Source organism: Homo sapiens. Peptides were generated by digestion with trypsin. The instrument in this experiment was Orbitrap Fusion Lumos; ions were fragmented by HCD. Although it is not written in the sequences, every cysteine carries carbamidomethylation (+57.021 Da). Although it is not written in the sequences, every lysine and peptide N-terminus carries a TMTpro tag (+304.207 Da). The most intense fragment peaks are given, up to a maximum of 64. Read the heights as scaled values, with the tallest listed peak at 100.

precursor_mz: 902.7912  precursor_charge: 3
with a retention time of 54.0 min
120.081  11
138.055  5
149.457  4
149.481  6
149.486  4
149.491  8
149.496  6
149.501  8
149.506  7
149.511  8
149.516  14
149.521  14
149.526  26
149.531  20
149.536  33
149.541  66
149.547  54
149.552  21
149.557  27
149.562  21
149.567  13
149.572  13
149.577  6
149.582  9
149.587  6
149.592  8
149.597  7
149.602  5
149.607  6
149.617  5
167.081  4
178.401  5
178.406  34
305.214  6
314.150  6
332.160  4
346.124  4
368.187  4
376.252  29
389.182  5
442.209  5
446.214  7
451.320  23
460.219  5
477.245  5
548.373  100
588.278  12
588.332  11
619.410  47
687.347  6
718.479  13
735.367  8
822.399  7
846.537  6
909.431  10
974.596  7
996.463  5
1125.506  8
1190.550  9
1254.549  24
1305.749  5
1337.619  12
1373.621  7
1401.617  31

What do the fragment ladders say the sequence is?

With m/z 902.7912 and charge 3+, the precursor has a neutral mass of 2705.352 Da.

y ladder, starting at 19.018 for water plus a proton, read from the C-terminus:
y1 451.320: +432.302 = K(+304.21)
y2 548.373: +97.053 = P
y3 619.410: +71.037 = A
y4 718.479: +99.069 = V
y5 846.537: +128.058 = Q
y ion 974.596: +128.059 = a gap that could be Q, or A + G
y ion 1305.749: +331.153 = a gap, not read here
Intact peptide (MH+) less the final y ion: 1400.61 = a gap, not read here

Reading from the N-terminal end, the b series starts at a proton (1.007):
b1 376.252: +375.245 = A with the terminal +304.21
b3 588.332: +212.080 = a gap that could be D + P
b4 735.367: +147.035 = M(+15.99)
b5 822.399: +87.032 = S
b6 909.431: +87.032 = S
b7 996.463: +87.032 = S
b8 1125.506: +129.043 = E
b9 1254.549: +129.043 = E
b10 1401.617: +147.068 = F

From these steps alone: A(212.080 Da)M[Oxidation]SSSEEF(331.153 Da)(128.059 Da)QVAPK.

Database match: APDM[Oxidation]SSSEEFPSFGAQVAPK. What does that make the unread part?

212.080: PD, 212.080 by calculation
331.153: PSF, 331.153 by calculation
128.059: GA, 128.059 by calculation
Peptide mass: 2705.350 Da (calculated).

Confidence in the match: confident, 99%
Peak assignments: imm(F) = 120.081, intact tag = 305.214, internal-FPS-H2O = 314.150, internal-FPS = 332.160, internal-SEE = 346.124, b1+ = 376.252, internal-PSFG = 389.182, y1+ = 451.320, internal-PSFGA = 460.219, y2+ = 548.373, internal-PSFGAQ = 588.278, b3+ = 588.332, y3+ = 619.410, y4+ = 718.479, b4+ = 735.367, b5+ = 822.399, y5+ = 846.537, b6+ = 909.431, y7+ = 974.596, b7+ = 996.463, b8+ = 1125.506, b9-CH4SO+ = 1190.550, b9+ = 1254.549, y10+ = 1305.749, b10-CH4SO+ = 1337.619, a10+ = 1373.621, b10+ = 1401.617